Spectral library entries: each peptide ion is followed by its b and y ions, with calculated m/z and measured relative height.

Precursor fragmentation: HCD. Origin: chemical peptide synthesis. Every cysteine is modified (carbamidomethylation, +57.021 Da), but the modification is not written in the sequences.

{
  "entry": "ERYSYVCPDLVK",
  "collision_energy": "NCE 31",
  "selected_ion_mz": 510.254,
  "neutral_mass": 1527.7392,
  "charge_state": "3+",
  "MZ": [147.113,246.181,286.151,286.176,350.158,359.265,366.191,415.726,449.214,474.292,497.257,536.246,571.345,699.310,731.376,798.378,830.444,958.409,993.507,1283.573],
  "h": [0.18,0.11,0.07,0.19,0.04,0.19,0.08,0.01,0.03,0.11,0.01,0.22,0.96,1.00,0.62,0.48,0.09,0.04,0.01,0.01],
  "assignment": ["y1","y2","b2","y5(2+)","b5(2+)","y3","y6(2+)","y7(2+)","b3","y4","y8(2+)","b4","y5","b5","y6","b6","y7","b7","y8","b10"]
}

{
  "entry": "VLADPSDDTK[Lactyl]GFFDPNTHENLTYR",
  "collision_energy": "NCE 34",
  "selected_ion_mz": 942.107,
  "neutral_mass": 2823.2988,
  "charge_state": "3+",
  "MZ": [175.119,213.160,284.197,338.182,399.224,439.230,466.733,517.257,552.314,574.278,622.805,666.357,680.318,753.852,795.400,827.386,855.897,932.458,955.955,1006.479,1033.506,1063.993,1121.506,1147.549,1165.022,1213.548,1244.602,1306.580,1359.629,1506.697,1653.766,1710.787],
  "h": [0.09,0.55,0.10,0.06,0.12,0.09,0.03,0.03,0.05,0.05,0.49,0.14,0.05,0.04,0.19,0.03,0.14,0.17,0.04,0.03,0.11,0.05,0.04,0.06,0.05,0.21,1.00,0.04,0.17,0.14,0.05,0.13],
  "assignment": ["y1","b2","b3","y2","b4","y3","y7(2+)","y8(2+)","y4","y9(2+)","y10(2+)","y5","y11(2+)","y12(2+)","y6","y13(2+)","y14(2+)","y7","y15(2+)","y16(2+)","y8","y17(2+)","y18(2+)","y9","y19(2+)","y20(2+)","y10","y22(2+)","y11","y12","y13","y14"]
}

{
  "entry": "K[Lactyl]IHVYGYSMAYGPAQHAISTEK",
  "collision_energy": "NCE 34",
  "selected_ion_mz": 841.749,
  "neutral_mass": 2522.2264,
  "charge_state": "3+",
  "MZ": [147.113,276.155,314.207,451.266,464.235,541.285,550.335,569.796,648.356,651.328,713.398,752.367,770.420,785.415,913.474,933.483,984.511,1020.515,1081.564,1138.585,1151.555,1222.593,1301.648,1385.656],
  "h": [0.79,0.13,0.28,0.90,0.43,0.60,0.51,0.40,0.32,0.14,0.21,0.10,0.37,0.71,0.24,0.35,0.21,0.80,0.71,1.00,0.27,0.59,0.43,0.20],
  "assignment": ["y1","y2","b2","b3","y4","y10(2+)","b4","y11(2+)","y6","y12(2+)","b5","y14(2+)","b6","y7","y8","b7","y9","b8","y10","y11","b9","b10","y12","b11"]
}

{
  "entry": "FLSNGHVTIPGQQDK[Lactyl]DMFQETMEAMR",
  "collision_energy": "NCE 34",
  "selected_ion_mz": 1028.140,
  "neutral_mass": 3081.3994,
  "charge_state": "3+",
  "MZ": [175.119,261.160,306.159,377.197,378.195,506.239,637.272,637.280,656.315,738.327,755.383,856.431,867.370,969.515,995.428,1142.497,1273.537,1388.564,1588.680],
  "h": [1.00,0.17,0.23,0.52,0.14,0.44,0.37,0.37,0.40,0.74,0.51,0.54,0.69,0.84,0.81,0.81,0.21,0.48,0.18],
  "assignment": ["y1","b2","y2","y3","b7(2+)","y4","y10(2+)","y5","b6","y6","b7","b8","y7","b9","y8","y9","y10","y11","y12"]
}

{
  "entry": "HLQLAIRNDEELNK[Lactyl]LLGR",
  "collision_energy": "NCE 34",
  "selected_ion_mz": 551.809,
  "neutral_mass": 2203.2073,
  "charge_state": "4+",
  "MZ": [173.116,175.119,229.658,232.140,251.150,329.716,345.224,379.209,386.737,416.761,458.309,492.293,531.296,563.330,582.976,595.817,658.425,660.339,676.414,716.881,764.908,772.468,773.902,873.960,885.552,1061.585,1190.628,1319.670,1432.754,1546.797],
  "h": [0.02,0.22,0.02,0.44,0.49,0.04,1.00,0.09,0.02,0.02,0.78,0.08,0.14,0.05,0.19,0.34,0.34,0.69,0.03,0.20,0.08,0.28,0.35,0.06,0.02,0.03,0.03,0.07,0.02,0.05],
  "assignment": ["y3(2+)","y1","y4(2+)","y2","b2","y5(2+)","y3","b3","y6(2+)","b7(2+)","y4","b4","b9(2+)","b5","b14(3+)","b10(2+)","y5","b11(2+)","b6","b12(2+)","y12(2+)","y6","b13(2+)","b14(2+)","y7","b9","b10","b11","b12","b13"]
}

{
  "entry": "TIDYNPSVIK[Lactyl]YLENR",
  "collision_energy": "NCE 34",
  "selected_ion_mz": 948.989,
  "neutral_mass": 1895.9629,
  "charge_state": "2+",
  "MZ": [175.119,215.139,289.162,330.166,418.204,531.289,694.352,894.468,1007.552,1106.620,1193.652,1290.705,1404.748,1567.812,1682.838],
  "h": [0.23,0.21,0.17,0.42,0.07,0.11,0.19,0.23,0.28,0.10,0.12,1.00,0.15,0.06,0.09],
  "assignment": ["y1","b2","y2","b3","y3","y4","y5","y6","y7","y8","y9","y10","y11","y12","y13"]
}

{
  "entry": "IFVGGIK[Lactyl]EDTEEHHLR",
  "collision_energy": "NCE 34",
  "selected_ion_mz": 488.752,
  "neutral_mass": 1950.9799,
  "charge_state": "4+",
  "MZ": [175.119,213.135,231.126,261.160,281.664,288.203,346.185,360.228,410.707,417.250,425.262,455.885,461.230,474.271,493.579,512.586,518.744,562.321,583.265,587.355,683.323,691.363,764.370,768.376,796.887,820.406,921.454,1036.481,1165.523,1365.639],
  "h": [0.79,0.04,0.03,0.57,0.23,0.56,0.11,0.05,0.08,0.04,1.00,0.10,0.49,0.38,0.04,0.03,0.53,0.75,0.61,0.16,0.67,0.52,0.04,0.08,0.16,0.34,0.36,0.42,0.34,0.10],
  "assignment": ["y1","y3(2+)","y5(3+)","b2","y4(2+)","y2","y5(2+)","b3","y6(2+)","b4","y3","y10(3+)","y7(2+)","b5","y11(3+)","y12(3+)","y8(2+)","y4","y9(2+)","b6","y10(2+)","y5","b13(2+)","y12(2+)","y13(2+)","y6","y7","y8","y9","y10"]
}

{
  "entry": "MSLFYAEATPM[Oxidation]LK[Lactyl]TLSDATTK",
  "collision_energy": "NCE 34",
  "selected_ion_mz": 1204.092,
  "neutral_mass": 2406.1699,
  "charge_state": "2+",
  "MZ": [147.113,219.080,248.160,332.164,420.245,622.304,735.388,836.436,1036.552,1393.724,1494.772,1565.809],
  "h": [0.10,0.23,0.15,0.58,0.21,0.58,0.21,0.58,0.24,1.00,0.32,0.20],
  "assignment": ["y1","b2","y2","b3","y4","y6","y7","y8","y9","y12","y13","y14"]
}